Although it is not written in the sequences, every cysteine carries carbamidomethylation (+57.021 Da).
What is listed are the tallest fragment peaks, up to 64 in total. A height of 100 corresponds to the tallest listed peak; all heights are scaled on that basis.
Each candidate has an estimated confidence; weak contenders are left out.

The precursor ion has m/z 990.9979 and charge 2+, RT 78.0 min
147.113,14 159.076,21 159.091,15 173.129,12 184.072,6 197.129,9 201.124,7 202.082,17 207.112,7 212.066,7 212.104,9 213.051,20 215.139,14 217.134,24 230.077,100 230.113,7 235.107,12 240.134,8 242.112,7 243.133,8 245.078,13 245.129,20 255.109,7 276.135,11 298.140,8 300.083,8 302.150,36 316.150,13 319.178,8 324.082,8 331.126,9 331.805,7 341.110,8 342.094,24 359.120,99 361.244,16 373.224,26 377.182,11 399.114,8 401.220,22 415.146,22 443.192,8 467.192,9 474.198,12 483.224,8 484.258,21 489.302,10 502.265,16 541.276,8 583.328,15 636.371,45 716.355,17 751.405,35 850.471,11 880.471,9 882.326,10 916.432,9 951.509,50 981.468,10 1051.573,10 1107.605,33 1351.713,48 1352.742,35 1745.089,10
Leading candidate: NDELGTPFGVTVDFQTIK (0.99)
Theoretical neutral mass: 1979.9840 Da; Matched intensity: 70%; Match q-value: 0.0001; Measured neutral mass: 1979.981 Da; Residues the ladder does not order: N1-D2, L4-T6, P7-F8, G9-V10, T16-I17
Fragment annotation: y1 (147.11), int GT (159.08), int VT-28 (173.13), int TI-18 (197.13), int VT (201.12), a2 (202.08), b2-18 (212.07), int QT-18 (212.10), b2-17 (213.05), int TI (215.14), int PF-28 (217.13), b2 (230.08), int QT (230.11), int EL (243.13), int DE (245.08), int PF (245.13), int FQ (276.14), int TVD-18 (298.14), int PFG (302.15), int TVD (316.15), a3 (331.13), b3-18 (341.11), b3-17 (342.09), b3 (359.12), y3 (361.24), int FQT (377.18), int PFGV (401.22), y4 (489.30), int PFGVT (502.27), y5 (636.37), y6 (751.41), y7 (850.47), y8 (951.51), y10 (1107.61), y12 (1351.71)

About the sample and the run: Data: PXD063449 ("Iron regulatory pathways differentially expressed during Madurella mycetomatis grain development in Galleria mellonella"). Taxon: Madurella mycetomatis. The sample: strain: MM55; material: mycelia; treatment: iron limitation; time: 7 days; medium: iron-deplete yeast nitrogen base with glucose and glutamine, pH 6.5; extract: SDS lysate, FASP tryptic digest. The protease used was trypsin. Instrument: Q Exactive, HCD.